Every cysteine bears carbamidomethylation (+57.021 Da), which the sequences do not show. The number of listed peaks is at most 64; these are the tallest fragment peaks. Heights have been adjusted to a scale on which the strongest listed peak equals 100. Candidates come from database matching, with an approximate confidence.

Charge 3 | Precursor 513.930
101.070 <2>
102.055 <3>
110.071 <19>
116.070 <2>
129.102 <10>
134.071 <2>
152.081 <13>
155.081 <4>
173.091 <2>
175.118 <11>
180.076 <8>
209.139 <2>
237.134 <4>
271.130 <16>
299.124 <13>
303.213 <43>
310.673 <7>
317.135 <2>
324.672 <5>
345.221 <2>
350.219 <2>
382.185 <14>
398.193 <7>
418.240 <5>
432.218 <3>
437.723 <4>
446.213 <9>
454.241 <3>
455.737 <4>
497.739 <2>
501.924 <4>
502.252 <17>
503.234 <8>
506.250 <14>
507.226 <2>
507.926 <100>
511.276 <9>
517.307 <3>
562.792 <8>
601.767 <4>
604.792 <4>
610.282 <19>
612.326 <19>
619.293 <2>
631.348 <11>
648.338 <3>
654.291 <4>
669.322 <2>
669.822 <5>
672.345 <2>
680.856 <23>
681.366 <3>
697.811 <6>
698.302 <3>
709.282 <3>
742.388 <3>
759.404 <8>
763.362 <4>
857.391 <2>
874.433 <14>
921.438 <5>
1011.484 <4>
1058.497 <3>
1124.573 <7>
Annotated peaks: 175.12 is y1 +R | 303.21 is y2 +K | 418.24 is y3 +D | 517.31 is y4 +V | 631.35 is y5 +N | 759.40 is y6 +Q | 874.43 is y7 +D | 437.72 is y7^2 | 1011.48 is y8 +H | 506.25 is y8^2 | 1124.57 is y9 +L | 562.79 is y9^2 | 612.33 is y10^2 +V | 680.86 is y11^2 +H | 454.24 is y11^3 | 180.08 is b1 +(+42.01)-H | 317.14 is b2 +H | 619.29 is b10^2 | 742.39 is y6-NH3 | 497.74 is y8-NH3^2 | 672.35 is y11-NH3^2 | 299.12 is b2-H2O | 398.19 is b3-H2O | 511.28 is b4-H2O | 648.34 is b5-H2O | 324.67 is b5-H2O^2 | 763.36 is b6-H2O | 382.19 is b6-H2O^2 | 446.21 is b7-H2O^2 | 503.23 is b8-H2O^2 | 610.28 is b10-H2O^2 | 152.08 is a1 | 507.93 is prec-H2O^3 | 209.14 is internal HV-CO | 237.13 is internal HV | 350.22 is internal HVL | 101.07 is immonium Q | 110.07 is immonium H
Best candidate: (+42.01)-HHVLHDQNVDKR
Reliability: 0.99
Not ruled out: nothing close
Molecular formula: C65H102N24O20; Theoretical neutral mass: 1538.7702 Da; Bond coverage: 11 of 11; Source protein: 2-oxoglutarate dehydrogenase complex component E1 (OGDH, Q02218); Position in protein: 687-698; Observed mass: 1538.768 Da; Residues whose order the peaks leave open: none

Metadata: The sample analysed here came from Homo sapiens. Cleaved with trypsin. Fragmentation by HCD.